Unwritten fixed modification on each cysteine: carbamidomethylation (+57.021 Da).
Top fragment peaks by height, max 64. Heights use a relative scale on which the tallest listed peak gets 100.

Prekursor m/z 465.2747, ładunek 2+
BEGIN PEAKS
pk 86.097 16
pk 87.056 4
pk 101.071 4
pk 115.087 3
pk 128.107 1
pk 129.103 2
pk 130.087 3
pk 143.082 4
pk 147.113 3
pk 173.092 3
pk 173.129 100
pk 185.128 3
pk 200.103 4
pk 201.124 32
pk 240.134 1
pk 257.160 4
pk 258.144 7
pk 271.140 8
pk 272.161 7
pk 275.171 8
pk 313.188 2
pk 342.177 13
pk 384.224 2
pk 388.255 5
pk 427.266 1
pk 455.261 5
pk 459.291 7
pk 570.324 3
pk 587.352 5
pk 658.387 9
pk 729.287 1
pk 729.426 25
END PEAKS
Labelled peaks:
- immonium L/I, 86.097
- immonium Q, 101.071
- internal-AA-CO, 115.087
- y1-H2O+, 129.103
- y1-NH3+, 130.087
- internal-AA, 143.082
- y1+, 147.113
- a2+, 173.129
- internal-LA, 185.128
- internal-AQ, 200.103
- b2+, 201.124
- y2-H2O+, 257.160
- y2-NH3+, 258.144
- internal-AAQ, 271.140
- b3+, 272.161
- y2+, 275.171
- internal-QAI, 313.188
- internal-AAQA, 342.177
- internal-LAAQ, 384.224
- y3+, 388.255
- y4+, 459.291
- y5-NH3+, 570.324
- y5+, 587.352
- y6+, 658.387
- y7+, 729.426
Top hit: SLAAQAIQK (0.99)
Explained intensity: 94%
Measured neutral mass: 928.535 Da
Stretches of unproven order: S1-L2

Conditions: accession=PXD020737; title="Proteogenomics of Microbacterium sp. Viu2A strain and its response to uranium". Species: Microbacterium sp. Sample details: strain: Viu2A. Protein cleavage by trypsin. The data come from Q Exactive HF.